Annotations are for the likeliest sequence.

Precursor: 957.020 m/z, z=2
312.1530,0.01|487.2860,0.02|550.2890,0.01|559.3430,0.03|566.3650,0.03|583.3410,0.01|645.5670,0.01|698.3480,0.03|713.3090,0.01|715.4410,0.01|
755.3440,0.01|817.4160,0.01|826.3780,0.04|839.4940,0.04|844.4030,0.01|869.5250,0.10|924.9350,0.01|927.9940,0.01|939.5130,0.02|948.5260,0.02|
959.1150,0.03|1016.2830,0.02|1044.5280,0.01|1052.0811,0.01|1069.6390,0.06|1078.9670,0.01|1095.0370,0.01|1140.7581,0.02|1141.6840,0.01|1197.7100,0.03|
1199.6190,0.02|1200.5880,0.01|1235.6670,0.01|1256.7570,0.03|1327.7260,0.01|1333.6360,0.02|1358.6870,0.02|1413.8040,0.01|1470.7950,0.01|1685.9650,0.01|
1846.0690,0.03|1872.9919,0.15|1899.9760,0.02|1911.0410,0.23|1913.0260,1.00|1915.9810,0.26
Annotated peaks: {"y7+": 715.4410, "y9+": 869.5250, "y11+": 1069.6390, "y13+": 1197.7100, "y16+": 1470.7950, "b9+": 844.4030, "b11+": 1044.5280, "y10-NH3+": 939.5130, "b3-H2O+": 312.1530, "b7-H2O+": 698.3480, "b8-H2O+": 755.3440, "b9-H2O+": 826.3780, "p-NH3++": 948.5260}
Candidate sequences: {"LDTLGSEGALSPGGVASLLR": 0.90}
Bonds covered: 5 of 19 | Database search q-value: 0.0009

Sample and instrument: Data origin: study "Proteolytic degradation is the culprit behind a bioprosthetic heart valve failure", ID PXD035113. Source organism: Homo sapiens. The proteins underwent trypsin digestion. The experiment used maXis as its mass spectrometer.